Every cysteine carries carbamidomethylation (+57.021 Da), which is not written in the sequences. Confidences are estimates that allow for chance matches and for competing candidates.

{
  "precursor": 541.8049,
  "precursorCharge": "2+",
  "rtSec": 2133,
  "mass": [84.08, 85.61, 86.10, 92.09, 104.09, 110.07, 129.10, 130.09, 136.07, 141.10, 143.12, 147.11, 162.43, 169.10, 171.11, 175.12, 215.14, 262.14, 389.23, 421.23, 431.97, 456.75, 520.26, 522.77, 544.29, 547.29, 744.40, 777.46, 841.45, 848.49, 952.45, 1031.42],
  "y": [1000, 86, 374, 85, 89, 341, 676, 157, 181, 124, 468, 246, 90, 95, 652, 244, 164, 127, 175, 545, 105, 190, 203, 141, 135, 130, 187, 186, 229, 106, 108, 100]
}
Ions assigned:
mz,ion
84.08,Imm-K-NH3
86.10,Imm-L/I
110.07,Imm-H
129.10,y1-H2O
130.09,y1-NH3
141.10,int AP-CO
143.12,a2
147.11,y1
169.10,int AP
171.11,b2
389.23,y7-CH4SO 2+
421.23,y7 2+
456.75,y8 2+
544.29,y4
744.40,y6
777.46,y7-CH4SO
841.45,y7
Putative peptide: AVAPSIHM(ox)IK
Match confidence: 0.99
Other possibilities: none in contention
Elemental formula: C48H83N13O13S
Calculated monoisotopic mass: 1081.5954 Da
Cleavages seen: 5 of 9
Observed mass: 1081.595 Da
Order not fixed by the main ion series: A1-V2, S5-I6, H7-I9

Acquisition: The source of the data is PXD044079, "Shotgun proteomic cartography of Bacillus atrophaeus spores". The sample material stems from Bacillus atrophaeus ATCC 9372. Conditions of this sample: strain: ATCC 9372; material: spores; extract: SDS-PAGE single band, trypsin digest. The digesting enzyme was trypsin. The mass spectrometer was Q Exactive HF.